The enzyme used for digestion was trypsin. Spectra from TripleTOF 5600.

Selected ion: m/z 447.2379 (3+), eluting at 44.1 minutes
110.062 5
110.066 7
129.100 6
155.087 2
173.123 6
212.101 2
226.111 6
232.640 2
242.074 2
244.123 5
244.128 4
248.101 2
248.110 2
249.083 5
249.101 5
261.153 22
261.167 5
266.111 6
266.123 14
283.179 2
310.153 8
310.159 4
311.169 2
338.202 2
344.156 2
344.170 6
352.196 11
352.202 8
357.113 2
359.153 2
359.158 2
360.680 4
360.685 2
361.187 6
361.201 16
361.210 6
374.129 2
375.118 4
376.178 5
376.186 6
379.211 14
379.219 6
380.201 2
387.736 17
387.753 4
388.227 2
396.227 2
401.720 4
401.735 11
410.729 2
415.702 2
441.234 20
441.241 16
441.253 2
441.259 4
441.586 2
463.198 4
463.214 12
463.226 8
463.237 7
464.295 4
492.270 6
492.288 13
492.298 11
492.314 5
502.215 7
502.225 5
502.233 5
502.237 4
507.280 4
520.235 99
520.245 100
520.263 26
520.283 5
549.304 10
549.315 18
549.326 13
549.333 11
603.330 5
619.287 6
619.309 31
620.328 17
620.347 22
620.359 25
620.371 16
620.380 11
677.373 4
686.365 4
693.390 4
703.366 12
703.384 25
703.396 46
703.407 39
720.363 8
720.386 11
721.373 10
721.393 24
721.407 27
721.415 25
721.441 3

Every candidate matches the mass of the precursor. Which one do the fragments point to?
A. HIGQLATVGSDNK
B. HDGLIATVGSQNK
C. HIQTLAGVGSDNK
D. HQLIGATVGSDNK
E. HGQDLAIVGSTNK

Result: D, HQLIGATVGSDNK. Tally of matched b and y ions: 13 for A, 2 for B, 10 for C, 16 for D and 1 for E.

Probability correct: 0.99
Peak annotations: [(129.100, "y(1)-H2O"), (244.128, "y(2)-NH3"), (248.110, "b(2)-H2O"), (249.101, "b(2)-NH3"), (261.153, "y(2)"), (266.123, "b(2)"), (310.153, "y(6)++"), (352.196, "b(7)-H2O++"), (359.153, "int. VGSD"), (359.158, "y(3)-NH3"), (360.680, "y(7)++"), (361.201, "b(7)++"), (374.129, "int. GSDN"), (376.186, "y(3)"), (379.211, "b(3)"), (401.735, "b(8)-H2O++"), (410.729, "b(8)++"), (415.702, "y(9)-H2O++"), (441.234, "precursor-H2O+++"), (463.214, "y(4)"), (464.295, "a(4)"), (492.288, "b(4)"), (502.225, "y(5)-H2O"), (520.235, "y(5)"), (549.315, "b(5)"), (603.330, "b(6)-NH3"), (619.309, "y(6)"), (620.347, "b(6)"), (703.384, "b(7)-H2O"), (720.363, "y(7)"), (721.393, "b(7)")]